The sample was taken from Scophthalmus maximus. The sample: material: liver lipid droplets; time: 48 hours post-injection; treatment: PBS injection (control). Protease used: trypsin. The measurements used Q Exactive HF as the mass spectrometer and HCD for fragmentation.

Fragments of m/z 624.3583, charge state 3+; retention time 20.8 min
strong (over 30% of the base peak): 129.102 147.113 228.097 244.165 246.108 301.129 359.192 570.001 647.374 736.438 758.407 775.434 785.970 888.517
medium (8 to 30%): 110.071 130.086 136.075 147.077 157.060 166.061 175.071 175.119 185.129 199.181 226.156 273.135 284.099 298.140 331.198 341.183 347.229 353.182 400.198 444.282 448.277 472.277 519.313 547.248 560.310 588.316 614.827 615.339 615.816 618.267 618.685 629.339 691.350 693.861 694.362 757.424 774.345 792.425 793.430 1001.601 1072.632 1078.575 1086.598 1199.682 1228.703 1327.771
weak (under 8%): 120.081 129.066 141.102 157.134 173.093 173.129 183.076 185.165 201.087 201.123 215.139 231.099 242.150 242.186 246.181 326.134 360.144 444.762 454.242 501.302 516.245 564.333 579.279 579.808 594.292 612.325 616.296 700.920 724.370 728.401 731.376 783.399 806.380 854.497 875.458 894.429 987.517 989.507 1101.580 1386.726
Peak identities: 785.97: y14^2+, 301.13: b2, 244.17: y2, 129.10: y1-H2O, 570.00: y15^3+, 736.44: y13^2+, 147.11: y1, 400.20: b3, 136.08: imm Y, 694.36: b12^2+ M+1, 226.16: y2-H2O, 110.07: imm H, 273.14: a2, 618.69: parent-NH3^3+, 693.86: b12^2+, 130.09: y1-NH3, 629.34: b11^2+, 579.81: b10^2+, 854.50: y15^2+, 700.92: y12^2+, 1386.73: b12
Interpretation: YHVATRPYGIVELKPK
Reliability: very high
Alternatives: none in contention
Chemical formula: C88H139N23O22
Monoisotopic mass: 1870.0465 Da
Bonds covered: 9 of 15
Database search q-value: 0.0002